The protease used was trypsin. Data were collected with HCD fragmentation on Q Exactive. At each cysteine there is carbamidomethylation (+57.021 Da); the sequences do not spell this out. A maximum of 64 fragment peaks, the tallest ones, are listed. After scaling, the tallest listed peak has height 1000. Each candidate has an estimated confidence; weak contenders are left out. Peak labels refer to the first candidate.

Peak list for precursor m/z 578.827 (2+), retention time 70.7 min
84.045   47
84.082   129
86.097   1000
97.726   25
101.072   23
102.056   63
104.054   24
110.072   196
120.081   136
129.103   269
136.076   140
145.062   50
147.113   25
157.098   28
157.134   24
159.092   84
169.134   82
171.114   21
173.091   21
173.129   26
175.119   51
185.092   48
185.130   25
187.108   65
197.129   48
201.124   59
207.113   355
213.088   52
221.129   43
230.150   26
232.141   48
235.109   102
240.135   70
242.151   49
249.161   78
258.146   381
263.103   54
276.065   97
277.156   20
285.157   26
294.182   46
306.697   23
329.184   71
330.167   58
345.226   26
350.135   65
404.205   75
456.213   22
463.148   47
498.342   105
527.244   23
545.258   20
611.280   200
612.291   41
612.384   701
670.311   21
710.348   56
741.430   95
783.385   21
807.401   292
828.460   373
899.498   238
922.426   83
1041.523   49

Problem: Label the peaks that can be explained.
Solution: y1+ at 175.119, y2+ at 232.141, y3+ at 345.226, y6+ at 612.384, y6++ at 306.697, y7+ at 741.430, y8+ at 828.460, y9+ at 899.498, b2+ at 145.062, b3+ at 258.146, b4+ at 329.184, b6+ at 545.258, b3-H2O+ at 240.135, b6-H2O+ at 527.244, a3+ at 230.150, int LA-CO at 157.134, int GL at 171.114, int LA at 185.130, int GLA at 242.151, imm. E-H2O at 84.045, imm. L/I at 86.097, imm. E at 102.056

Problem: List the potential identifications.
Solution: SGLASEPGLIGR
Est. probability: 0.99
Also possible: n/a

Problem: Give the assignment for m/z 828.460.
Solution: m/z 828.460 corresponds to y8+, i.e. the last 8 residues (SEPGLIGR), charge 1+.

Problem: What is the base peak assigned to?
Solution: The peak at m/z 86.097 belongs to imm. L/I, i.e. the immonium ion of leucine or isoleucine.

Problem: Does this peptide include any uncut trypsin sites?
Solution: Count: 0.